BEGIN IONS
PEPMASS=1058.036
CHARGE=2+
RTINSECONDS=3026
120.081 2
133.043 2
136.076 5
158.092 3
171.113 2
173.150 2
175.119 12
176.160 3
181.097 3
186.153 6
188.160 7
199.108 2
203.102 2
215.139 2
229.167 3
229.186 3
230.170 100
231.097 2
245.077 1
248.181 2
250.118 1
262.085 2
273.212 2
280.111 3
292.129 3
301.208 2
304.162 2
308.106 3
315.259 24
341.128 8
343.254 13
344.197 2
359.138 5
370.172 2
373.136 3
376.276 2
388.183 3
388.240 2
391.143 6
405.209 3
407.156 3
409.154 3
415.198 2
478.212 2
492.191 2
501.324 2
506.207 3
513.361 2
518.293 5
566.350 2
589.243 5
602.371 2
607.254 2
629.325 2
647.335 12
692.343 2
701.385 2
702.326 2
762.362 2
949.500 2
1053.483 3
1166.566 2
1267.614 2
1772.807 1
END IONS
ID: (tmt)-IPTC(cam)FTLYQDEITER (almost certain)
Modified residues: a TMT 6/10/11-plex tag on the N-terminus and carbamidomethylation on C4
Share of listed intensity explained: 74%
Backbone bonds with an ion: 11 of 14
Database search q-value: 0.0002
Protein match: Autophagy protein 5 (Atg5, Q3MQ06)
Protein positions: 16-30
Protein's organism: Rattus norvegicus
Marked peaks: y1 175.119 | y2 304.162 | y3 405.209 | y4 518.293 | y5 647.335 | y6 762.362 | y8 1053.483 | y9 1166.566 | y10 1267.614 | y14 1772.807 | b1 343.254 | b4 701.385 | b6 949.500 | y1-17 158.092 | y3-17 388.183 | y5-18 629.325 | a1 315.259 | a3 513.361 | internal PTC(cam)-18 341.128 | internal PTC(cam) 359.138 | internal QDE 373.136 | internal TC(cam)F-18 391.143 | internal YQD 407.156 | internal TC(cam)F 409.154 | internal PTC(cam)F 506.207 | internal PTC(cam)FT 607.254 | imm F 120.081 | imm C(cam) 133.043 | imm Y 136.076 | whole tag 230.170

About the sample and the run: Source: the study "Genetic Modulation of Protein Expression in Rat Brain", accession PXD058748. The sample was prepared from Rattus norvegicus. Conditions of this sample: material: whole brain. The digest was prepared with trypsin. Note that the data were acquired on Orbitrap Fusion with HCD fragmentation.